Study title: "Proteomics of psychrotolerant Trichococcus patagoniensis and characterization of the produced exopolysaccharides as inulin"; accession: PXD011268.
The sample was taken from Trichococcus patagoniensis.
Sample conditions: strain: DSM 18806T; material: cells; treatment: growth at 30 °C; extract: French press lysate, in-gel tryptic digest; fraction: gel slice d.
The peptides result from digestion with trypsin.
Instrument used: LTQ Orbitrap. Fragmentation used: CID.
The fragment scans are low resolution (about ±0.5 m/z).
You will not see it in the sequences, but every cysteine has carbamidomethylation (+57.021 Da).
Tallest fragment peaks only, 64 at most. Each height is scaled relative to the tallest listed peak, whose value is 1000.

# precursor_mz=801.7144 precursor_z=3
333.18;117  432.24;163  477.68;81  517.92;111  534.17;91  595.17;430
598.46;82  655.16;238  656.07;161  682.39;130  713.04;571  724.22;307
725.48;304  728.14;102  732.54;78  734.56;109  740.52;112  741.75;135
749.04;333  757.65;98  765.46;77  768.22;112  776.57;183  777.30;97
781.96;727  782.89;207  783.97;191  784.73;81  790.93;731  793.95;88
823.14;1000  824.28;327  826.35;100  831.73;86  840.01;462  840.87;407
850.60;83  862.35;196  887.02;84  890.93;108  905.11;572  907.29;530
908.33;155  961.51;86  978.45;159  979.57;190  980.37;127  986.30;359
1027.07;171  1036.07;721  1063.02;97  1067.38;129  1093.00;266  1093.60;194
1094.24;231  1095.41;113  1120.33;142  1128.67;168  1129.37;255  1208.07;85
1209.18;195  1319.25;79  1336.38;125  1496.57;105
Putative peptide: AAHDSGAALLCQNDGVVEYVDAK, high, 99%
Chemical formula: C101H159N29O37S
Mass error: +1.7 ppm
Backbone bonds with an ion: 15 of 22
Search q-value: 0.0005
Protein match: DNA-directed RNA polymerase subunit beta (rpoB, A0A2T5IJE2)
Residues: 670-692
Stretches of unproven order: A1-S5, G6-A8
Annotation: {"y3": 333.18, "y4": 432.24, "y5": 595.17, "y6": 724.22, "y7": 823.14, "y9": 979.57, "y12": 1336.38, "y13": 1496.57, "y13++": 749.04, "y15++": 862.35, "y18++": 961.51, "b10": 907.29, "b11": 1067.38, "b11++": 534.17, "b12++": 598.46, "b13++": 655.16, "b14++": 713.04, "b15++": 741.75, "b16++": 790.93, "b17++": 840.01, "b18++": 905.11, "b19++": 986.30, "b20++": 1036.07, "b21++": 1093.60, "b22++": 1129.37, "y12-NH3": 1319.25, "b16-H2O++": 781.96, "b20-H2O++": 1027.07, "y7 iso1": 824.28, "b10 iso1": 908.33, "y9 iso1": 980.37}